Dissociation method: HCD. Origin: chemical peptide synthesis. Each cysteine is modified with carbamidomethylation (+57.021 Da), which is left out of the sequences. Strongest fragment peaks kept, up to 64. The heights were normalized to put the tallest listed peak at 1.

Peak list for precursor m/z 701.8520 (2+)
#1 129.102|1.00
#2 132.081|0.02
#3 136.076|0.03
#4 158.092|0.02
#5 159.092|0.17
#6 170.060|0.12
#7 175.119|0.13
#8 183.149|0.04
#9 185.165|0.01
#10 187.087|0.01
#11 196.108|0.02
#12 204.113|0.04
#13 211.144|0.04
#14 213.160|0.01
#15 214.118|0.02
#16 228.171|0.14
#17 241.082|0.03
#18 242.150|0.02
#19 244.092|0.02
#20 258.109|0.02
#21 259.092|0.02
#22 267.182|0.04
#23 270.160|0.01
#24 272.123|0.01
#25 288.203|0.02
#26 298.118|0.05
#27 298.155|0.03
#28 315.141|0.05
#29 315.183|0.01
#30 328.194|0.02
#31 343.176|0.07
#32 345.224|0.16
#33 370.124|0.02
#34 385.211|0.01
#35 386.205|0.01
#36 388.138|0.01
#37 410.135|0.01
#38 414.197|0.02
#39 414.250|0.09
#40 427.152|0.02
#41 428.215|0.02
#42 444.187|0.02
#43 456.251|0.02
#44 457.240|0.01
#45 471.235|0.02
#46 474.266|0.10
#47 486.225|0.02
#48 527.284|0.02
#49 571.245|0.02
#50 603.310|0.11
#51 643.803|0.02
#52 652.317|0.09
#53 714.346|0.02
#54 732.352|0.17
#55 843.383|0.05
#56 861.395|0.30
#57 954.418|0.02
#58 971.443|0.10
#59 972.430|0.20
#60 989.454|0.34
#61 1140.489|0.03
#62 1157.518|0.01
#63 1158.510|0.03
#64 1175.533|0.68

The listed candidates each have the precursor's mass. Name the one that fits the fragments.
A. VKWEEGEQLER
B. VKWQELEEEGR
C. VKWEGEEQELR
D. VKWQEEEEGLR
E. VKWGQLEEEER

VKWQEEEEGLR, candidate D. Per candidate, the matched b and y ions number 6 for A, 9 for B, 7 for C, 12 for D and 6 for E.

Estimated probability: 99%
Fragment matches:
158.092 y1-NH3
159.092 imm(W)
175.119 y1
211.144 b2-NH3
228.171 b2
241.082 internal EE-H2O
258.109 internal QE
259.092 internal EE
288.203 y2
315.183 internal KW
328.194 y3-NH3
345.224 y3
370.124 internal EEE-H2O
388.138 internal EEE
414.250 b3
444.187 internal WQE
457.240 y4-NH3
474.266 y4
486.225 y8-H2O 2+
603.310 y5
643.803 y10-NH3 2+
652.317 y10 2+
714.346 y6-H2O
732.352 y6
843.383 y7-H2O
861.395 y7
971.443 y8-H2O
972.430 y8-NH3
989.454 y8
1157.518 y9-H2O
1158.510 y9-NH3
1175.533 y9